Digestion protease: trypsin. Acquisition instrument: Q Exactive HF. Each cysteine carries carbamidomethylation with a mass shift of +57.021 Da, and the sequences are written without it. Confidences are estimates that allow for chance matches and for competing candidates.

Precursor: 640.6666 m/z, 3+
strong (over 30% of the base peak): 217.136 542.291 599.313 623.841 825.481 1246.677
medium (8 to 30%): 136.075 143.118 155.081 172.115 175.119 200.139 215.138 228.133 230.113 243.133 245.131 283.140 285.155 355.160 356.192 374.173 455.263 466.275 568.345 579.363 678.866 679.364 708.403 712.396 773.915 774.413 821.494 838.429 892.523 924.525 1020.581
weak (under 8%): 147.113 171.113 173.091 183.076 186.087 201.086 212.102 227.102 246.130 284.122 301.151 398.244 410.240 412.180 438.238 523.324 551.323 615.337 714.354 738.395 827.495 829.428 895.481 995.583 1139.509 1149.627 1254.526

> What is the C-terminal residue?
R, arginine.

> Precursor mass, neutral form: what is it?
That works out to 1918.978 Da: (m/z − 1.00728) × 3.

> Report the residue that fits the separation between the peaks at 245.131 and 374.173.
With a residue mass of 129.043, glutamate (E) matches the gap of 129.042.

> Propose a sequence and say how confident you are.
MLEATQPEQALELYKR (confidence 99%)

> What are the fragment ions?
ion	m/z
y_1	175.119
y_3	466.275
y_4	579.363
y_5	708.403
y_6	821.494
y_7	892.523
y_8	1020.581
y_9	1149.627
y_10	1246.677
y_10^2	623.841
y_12^2	738.395
y_13^2	773.915
y_14^2	838.429
b_2	245.131
b_3	374.173
y_11-H2O^2	678.866
y_11-NH3^2	679.364
y_14-H2O^2	829.428
a_2	217.136
int(AT-H2O)	155.081
int(AT)	173.091
int(EA-H2O)	183.076
int(EA)	201.086
int(TQ-H2O)	212.102
int(LE-CO)	215.138
int(PE)	227.102
int(TQ)	230.113
int(LE)	243.133
int(ATQ-H2O)	283.140
int(ATQ)	301.151
int(QPE)	355.160
imm. Y	136.075
y_13^2 M+1	774.413
Looks chimeric with: GINAVLLGPPGSGK [z=2] - y_1 147.113, b_2 171.113, b_3 285.155, b_4 356.192, b_5 455.263, y_6 542.291, b_6 568.345, y_7 599.313, y_8 712.396, y_9 825.481, y_11 995.583